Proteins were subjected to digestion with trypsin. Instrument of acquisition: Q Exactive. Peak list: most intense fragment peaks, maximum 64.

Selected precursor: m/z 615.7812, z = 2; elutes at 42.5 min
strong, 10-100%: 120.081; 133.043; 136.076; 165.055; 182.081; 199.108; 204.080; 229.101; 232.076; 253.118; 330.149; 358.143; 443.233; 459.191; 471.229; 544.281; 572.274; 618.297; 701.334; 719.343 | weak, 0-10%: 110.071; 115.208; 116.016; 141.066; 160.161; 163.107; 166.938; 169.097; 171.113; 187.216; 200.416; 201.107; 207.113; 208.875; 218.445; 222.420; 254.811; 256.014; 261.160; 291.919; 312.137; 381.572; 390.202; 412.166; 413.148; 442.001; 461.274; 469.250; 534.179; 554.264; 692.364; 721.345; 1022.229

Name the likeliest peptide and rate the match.
TPMEIFVC[+57.0215]AY - secure

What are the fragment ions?
120.08 = F immonium, 133.04 = C(cam) immonium, 136.08 = Y immonium, 171.11 = a2, 182.08 = y1, 199.11 = b2, 201.11 = int. PM-CO, 204.08 = int. C[+57.0215]A-CO, 229.10 = int. PM, 232.08 = int. C[+57.0215]A, 253.12 = y2, 261.16 = int. IF, 312.14 = b3-H2O, 330.15 = b3, 358.14 = int. PME, 390.20 = int. EIF, 413.15 = y3, 459.19 = b4, 471.23 = int. PMEI, 544.28 = a5, 554.26 = b5-H2O, 572.27 = b5, 618.30 = int. PMEIF, 701.33 = b6-H2O, 719.34 = b6